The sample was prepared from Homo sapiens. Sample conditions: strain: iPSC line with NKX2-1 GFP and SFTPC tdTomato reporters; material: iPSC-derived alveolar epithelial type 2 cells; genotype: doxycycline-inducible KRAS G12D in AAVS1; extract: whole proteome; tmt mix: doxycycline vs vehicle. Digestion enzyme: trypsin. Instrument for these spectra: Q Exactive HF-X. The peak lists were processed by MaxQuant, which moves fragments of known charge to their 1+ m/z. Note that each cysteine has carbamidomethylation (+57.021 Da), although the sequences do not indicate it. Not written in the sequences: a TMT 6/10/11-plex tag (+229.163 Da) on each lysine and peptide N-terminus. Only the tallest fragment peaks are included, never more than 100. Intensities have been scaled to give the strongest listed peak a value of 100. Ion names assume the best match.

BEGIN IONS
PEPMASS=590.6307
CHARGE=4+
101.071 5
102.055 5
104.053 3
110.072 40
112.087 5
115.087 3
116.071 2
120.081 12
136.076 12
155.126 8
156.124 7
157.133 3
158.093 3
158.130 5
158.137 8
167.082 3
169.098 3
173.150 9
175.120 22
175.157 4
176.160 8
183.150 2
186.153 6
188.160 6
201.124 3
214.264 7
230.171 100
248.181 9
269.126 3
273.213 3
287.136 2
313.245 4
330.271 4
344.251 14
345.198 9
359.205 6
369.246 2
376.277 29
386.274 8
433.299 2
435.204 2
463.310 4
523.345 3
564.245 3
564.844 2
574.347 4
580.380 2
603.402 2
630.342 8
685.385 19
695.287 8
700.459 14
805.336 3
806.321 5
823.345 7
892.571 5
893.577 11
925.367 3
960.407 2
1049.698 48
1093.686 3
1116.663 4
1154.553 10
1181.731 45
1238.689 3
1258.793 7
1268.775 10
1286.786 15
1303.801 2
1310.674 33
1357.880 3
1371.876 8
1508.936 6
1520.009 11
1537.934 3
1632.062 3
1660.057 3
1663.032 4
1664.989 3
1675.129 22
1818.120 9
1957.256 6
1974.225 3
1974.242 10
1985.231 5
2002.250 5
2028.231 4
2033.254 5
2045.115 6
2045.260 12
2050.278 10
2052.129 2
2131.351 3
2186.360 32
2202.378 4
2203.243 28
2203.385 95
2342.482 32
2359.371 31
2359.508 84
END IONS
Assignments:
ion	m/z
y1 +K	376.277
y3 +LN	603.402
y4 +P	700.459
y8	1675.129
y11 +PSD	1974.242
b1 +R	386.274
b4 +PSD	685.385
b8	1660.057
a8	1632.062
precursor	2359.508
Imm-R-NH3	112.087
Imm-F	120.081
intact tag	230.171
Best hit: RPSDIKFKPLNK (confidence 0.90)
Mods: only the fixed ones
Elemental formula: C98[13C]16H191N23[15N]4O25
Monoisotopic mass: 2358.4923 Da
Bonds covered: 5 of 11
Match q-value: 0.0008
Protein match: Phenylalanine--tRNA ligase beta subunit (FARSB, Q9NSD9)
Residues: 177-188
Taxon: Homo sapiens
Neutral mass: 2358.494 Da